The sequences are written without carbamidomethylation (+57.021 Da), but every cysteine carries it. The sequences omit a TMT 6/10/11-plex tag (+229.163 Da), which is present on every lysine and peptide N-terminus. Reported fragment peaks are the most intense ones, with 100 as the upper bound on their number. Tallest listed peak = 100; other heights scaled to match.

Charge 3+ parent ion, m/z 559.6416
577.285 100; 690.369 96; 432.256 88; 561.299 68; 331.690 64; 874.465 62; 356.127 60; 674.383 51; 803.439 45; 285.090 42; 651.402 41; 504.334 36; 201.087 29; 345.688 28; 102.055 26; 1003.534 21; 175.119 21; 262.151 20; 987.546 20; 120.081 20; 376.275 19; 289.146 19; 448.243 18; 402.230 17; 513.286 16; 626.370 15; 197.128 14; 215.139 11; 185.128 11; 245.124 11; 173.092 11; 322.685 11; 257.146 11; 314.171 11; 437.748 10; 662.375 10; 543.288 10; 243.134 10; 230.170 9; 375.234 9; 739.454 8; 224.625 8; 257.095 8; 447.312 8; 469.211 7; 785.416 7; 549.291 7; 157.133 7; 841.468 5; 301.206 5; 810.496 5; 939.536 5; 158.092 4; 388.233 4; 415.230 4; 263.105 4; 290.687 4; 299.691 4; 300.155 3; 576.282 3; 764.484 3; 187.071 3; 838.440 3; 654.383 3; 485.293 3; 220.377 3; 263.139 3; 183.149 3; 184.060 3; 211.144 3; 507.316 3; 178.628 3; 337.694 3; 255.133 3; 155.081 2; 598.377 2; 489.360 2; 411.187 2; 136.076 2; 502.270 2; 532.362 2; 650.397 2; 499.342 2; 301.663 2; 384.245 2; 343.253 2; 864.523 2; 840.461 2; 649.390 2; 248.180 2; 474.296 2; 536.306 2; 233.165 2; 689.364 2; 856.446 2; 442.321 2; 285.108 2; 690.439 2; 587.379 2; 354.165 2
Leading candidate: AM[Oxidation]EIIAELEGLSR
Match confidence: high
Mass error: +0.7 ppm
Intensity explained: 59%
Bonds covered: 11 of 12
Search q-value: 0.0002
Organism: Oceanidesulfovibrio marinus
Precursor neutral mass: 1675.903 Da
Peak labels: immonium E (102.06) | internal IA-CO (157.13) | y1-NH3 (158.09) | internal AE-CO (173.09) | y1 (175.12) | internal IA (185.13) | internal EG (187.07) | internal AE (201.09) | internal EI-CO (215.14) | cleaved tag (230.17) | internal EI (243.13) | y2-NH3 (245.12) | y2 (262.15) | internal LEG (300.16) | b1 (301.21) | internal IAE (314.17) | y6++ (337.69) | y3 (375.23) | b2-CH4SO (384.25) | y4-NH3 (415.23) | y4 (432.26) | b2 (448.24) | b3-CH4SO (513.29) | y5-H2O (543.29) | a3 (549.29) | y5 (561.30) | b3 (577.29) | b4-CH4SO (626.37) | a4 (662.38) | y6 (674.38) | b4 (690.37) | b5-CH4SO (739.45) | y7-H2O (785.42) | b6-CH4SO (810.50) | y8-H2O (856.45) | y8 (874.47) | b7-CH4SO (939.54) | y9 (987.55) | b7 (1003.53)

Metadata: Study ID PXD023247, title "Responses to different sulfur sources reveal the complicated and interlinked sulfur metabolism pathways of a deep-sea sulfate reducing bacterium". In terms of species, the sample is from Oceanidesulfovibrio marinus. The enzyme used for digestion was trypsin. The fragmentation method was HCD, and the measurements were made on Q Exactive Plus.